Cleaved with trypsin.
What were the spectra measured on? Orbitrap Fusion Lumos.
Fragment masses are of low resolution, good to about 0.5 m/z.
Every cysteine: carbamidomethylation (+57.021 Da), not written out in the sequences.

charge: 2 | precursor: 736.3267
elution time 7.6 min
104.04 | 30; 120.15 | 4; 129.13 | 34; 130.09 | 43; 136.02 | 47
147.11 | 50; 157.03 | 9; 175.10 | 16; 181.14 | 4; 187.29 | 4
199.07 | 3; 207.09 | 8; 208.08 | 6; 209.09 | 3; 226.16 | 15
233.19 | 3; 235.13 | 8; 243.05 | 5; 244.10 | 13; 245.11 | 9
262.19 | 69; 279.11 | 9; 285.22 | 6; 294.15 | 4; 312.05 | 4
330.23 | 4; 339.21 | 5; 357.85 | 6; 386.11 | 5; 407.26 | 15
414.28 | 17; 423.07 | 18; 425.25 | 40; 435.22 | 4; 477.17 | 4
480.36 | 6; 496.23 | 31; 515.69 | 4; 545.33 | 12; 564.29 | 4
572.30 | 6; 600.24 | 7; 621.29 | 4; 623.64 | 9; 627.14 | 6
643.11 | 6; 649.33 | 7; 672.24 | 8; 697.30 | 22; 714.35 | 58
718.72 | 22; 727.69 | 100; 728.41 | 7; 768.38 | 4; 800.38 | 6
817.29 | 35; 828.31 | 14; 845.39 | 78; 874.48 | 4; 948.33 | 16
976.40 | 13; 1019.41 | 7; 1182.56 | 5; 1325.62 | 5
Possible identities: {"RQEWNMMAYDK": "99%"}
Calculated mass: 1470.6384 Da
Error: +0.3 ppm
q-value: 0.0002
Measured neutral mass: 1470.639 Da
Order taken from the database: R1-Q2
Annotation: 104.04 -> imm M; 129.13 -> a1; 130.09 -> y1-NH3; 136.02 -> imm Y; 147.11 -> y1; 244.10 -> y2-H2O; 262.19 -> y2; 285.22 -> b2; 386.11 -> a3; 407.26 -> y3-H2O; 414.28 -> b3; 425.25 -> y3; 496.23 -> y4; 572.30 -> a4; 600.24 -> b4; 649.33 -> y10-H2O 2+; 697.30 -> b5-NH3; 714.35 -> b5; 727.69 -> prec-H2O 2+; 828.31 -> b6-NH3; 845.39 -> b6; 976.40 -> b7; 1019.41 -> a8; 1182.56 -> a9; 1325.62 -> b10